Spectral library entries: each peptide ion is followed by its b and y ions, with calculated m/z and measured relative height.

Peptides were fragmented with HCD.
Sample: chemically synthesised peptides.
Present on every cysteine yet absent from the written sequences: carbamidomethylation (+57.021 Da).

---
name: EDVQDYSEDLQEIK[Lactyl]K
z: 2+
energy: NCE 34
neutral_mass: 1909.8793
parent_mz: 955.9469
msms:
  147.113: 18.5  # y(1)
  245.077: 93.2  # b(2)
  344.145: 13.1  # b(3)
  347.229: 100.0  # y(2)
  460.313: 31.5  # y(3)
  472.204: 7.1  # b(4)
  587.231: 7.1  # b(5)
  589.356: 35.3  # y(4)
  717.414: 19.9  # y(5)
  830.498: 24.5  # y(6)
  837.326: 2.8  # b(7)
  945.525: 25.3  # y(7)
  1074.568: 18.0  # y(8)
  1161.600: 43.1  # y(9)
  1324.663: 20.6  # y(10)
  1439.690: 34.2  # y(11)
  1567.749: 5.3  # y(12)

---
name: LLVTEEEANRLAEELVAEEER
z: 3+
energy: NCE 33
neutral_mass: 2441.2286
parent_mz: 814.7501
msms:
  175.119: 92.6  # y(1)
  227.175: 45.8  # b(2)
  304.162: 14.2  # y(2)
  433.204: 15.2  # y(3)
  562.247: 7.0  # y(4)
  633.284: 17.1  # y(5)
  732.352: 26.3  # y(6)
  779.397: 9.4  # y(13)++
  879.437: 14.4  # y(15)++
  943.958: 33.1  # y(16)++
  1008.479: 33.5  # y(17)++
  1059.003: 100.0  # y(18)++
  1103.521: 7.1  # y(9)
  1108.537: 79.3  # y(19)++

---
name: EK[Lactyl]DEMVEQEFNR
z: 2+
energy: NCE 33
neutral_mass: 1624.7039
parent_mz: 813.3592
msms:
  175.119: 53.2  # y(1)
  289.162: 10.9  # y(2)
  330.166: 16.2  # b(2)
  436.230: 27.0  # y(3)
  445.193: 13.5  # b(3)
  565.273: 25.1  # y(4)
  574.235: 10.5  # b(4)
  693.331: 41.9  # y(5)
  822.374: 100.0  # y(6)
  921.442: 76.0  # y(7)
  1052.483: 55.1  # y(8)
  1181.526: 32.3  # y(9)
  1296.552: 89.3  # y(10)

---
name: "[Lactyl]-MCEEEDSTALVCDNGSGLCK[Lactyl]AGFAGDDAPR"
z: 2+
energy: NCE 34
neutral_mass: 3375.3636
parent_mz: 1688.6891
msms:
  175.119: 31.6  # y(1)
  272.172: 100.0  # y(2)
  343.209: 69.9  # y(3)
  458.236: 50.2  # y(4)

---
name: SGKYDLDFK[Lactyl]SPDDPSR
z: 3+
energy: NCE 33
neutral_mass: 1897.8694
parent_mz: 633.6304
msms:
  137.081: 1.3  # b(3)++
  145.061: 1.4  # b(2)
  175.119: 18.5  # y(1)
  262.151: 1.5  # y(2)
  273.156: 5.7  # b(3)
  343.659: 33.6  # y(6)++
  359.204: 100.0  # y(3)
  387.175: 8.1  # y(7)++
  390.182: 1.3  # b(7)++
  436.219: 8.2  # b(4)
  474.231: 25.4  # y(4)
  487.233: 1.2  # y(8)++
  551.246: 13.1  # b(5)
  589.258: 19.1  # y(5)
  607.290: 1.6  # b(10)++
  664.330: 14.5  # b(6)
  686.310: 75.8  # y(6)
  773.342: 73.4  # y(7)
  779.357: 21.9  # b(7)
  926.425: 23.3  # b(8)
  973.458: 7.2  # y(8)
  1120.527: 1.1  # y(9)
  1126.542: 3.0  # b(9)
  1213.573: 1.4  # b(10)

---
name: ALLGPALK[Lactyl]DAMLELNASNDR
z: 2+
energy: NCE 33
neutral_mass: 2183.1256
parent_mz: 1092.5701
msms:
  175.119: 35.7  # y(1)
  185.128: 23.6  # b(2)
  290.146: 5.1  # y(2)
  298.213: 5.3  # b(3)
  355.234: 6.3  # b(4)
  404.189: 5.9  # y(3)
  452.287: 10.3  # b(5)
  491.221: 18.9  # y(4)
  523.324: 23.4  # b(6)
  562.258: 20.1  # y(5)
  636.408: 6.0  # b(7)
  676.301: 32.9  # y(6)
  789.385: 41.9  # y(7)
  836.524: 2.4  # b(8)
  915.457: 9.1  # y(16)++
  918.428: 52.6  # y(8)
  943.967: 2.3  # y(17)++
  1022.588: 2.6  # b(10)
  1031.512: 54.4  # y(9)
  1153.629: 2.1  # b(11)
  1162.552: 52.7  # y(10)
  1233.589: 69.3  # y(11)
  1348.616: 100.0  # y(12)
  1548.732: 78.6  # y(13)
  1661.816: 28.3  # y(14)
  1732.853: 8.3  # y(15)
  1829.906: 12.3  # y(16)
  1886.928: 13.4  # y(17)

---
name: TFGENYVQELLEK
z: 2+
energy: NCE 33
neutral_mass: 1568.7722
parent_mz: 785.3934
msms:
  147.113: 100.0  # y(1)
  249.123: 53.1  # b(2)
  276.155: 36.4  # y(2)
  306.145: 36.2  # b(3)
  631.366: 25.6  # y(5)
  759.425: 39.6  # y(6)
  858.493: 41.8  # y(7)
  1135.599: 40.5  # y(9)
  1321.663: 83.4  # y(11)

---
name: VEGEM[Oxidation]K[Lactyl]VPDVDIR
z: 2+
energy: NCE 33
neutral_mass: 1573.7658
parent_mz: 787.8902
msms:
  175.119: 8.0  # y(1)
  229.118: 7.7  # b(2)
  286.140: 3.4  # b(3)
  288.203: 50.1  # y(2)
  403.230: 4.7  # y(3)
  415.182: 2.7  # b(4)
  502.298: 13.5  # y(4)
  562.218: 2.9  # b(5)
  580.803: 2.5  # y(9)++
  617.325: 2.5  # y(5)
  714.378: 100.0  # y(6)
  762.334: 4.7  # b(6)
  813.446: 20.8  # y(7)
  861.402: 2.4  # b(7)
  1013.563: 14.1  # y(8)
  1160.598: 6.3  # y(9)
  1346.662: 5.7  # y(11)

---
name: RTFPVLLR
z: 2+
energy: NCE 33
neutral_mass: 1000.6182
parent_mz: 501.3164
msms:
  175.119: 100.0  # y(1)
  251.642: 6.1  # b(4)++
  258.156: 9.4  # b(2)
  288.203: 2.7  # y(2)
  299.208: 3.9  # y(5)++
  301.176: 1.5  # b(5)++
  357.719: 1.9  # b(6)++
  401.287: 3.2  # y(3)
  405.224: 9.4  # b(3)
  500.355: 2.2  # y(4)
  597.408: 27.0  # y(5)
  601.346: 31.1  # b(5)
  714.430: 40.6  # b(6)
  744.477: 22.2  # y(6)
  827.514: 25.3  # b(7)
  845.524: 41.8  # y(7)

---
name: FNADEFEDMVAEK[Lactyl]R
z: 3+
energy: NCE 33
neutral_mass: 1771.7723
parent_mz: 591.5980
msms:
  175.119: 12.2  # y(1)
  252.642: 0.6  # y(3)++
  262.119: 9.7  # b(2)
  288.161: 3.2  # y(4)++
  333.156: 3.7  # b(3)
  337.695: 2.3  # y(5)++
  375.235: 26.4  # y(2)
  448.183: 5.6  # b(4)
  504.278: 24.7  # y(3)
  575.315: 100.0  # y(4)
  577.225: 9.4  # b(5)
  674.383: 40.2  # y(5)
  724.294: 5.4  # b(6)
  805.424: 7.5  # y(6)
  853.336: 2.3  # b(7)
  920.451: 11.3  # y(7)
  968.363: 13.6  # b(8)
  1049.493: 2.1  # y(8)
  1099.404: 3.2  # b(9)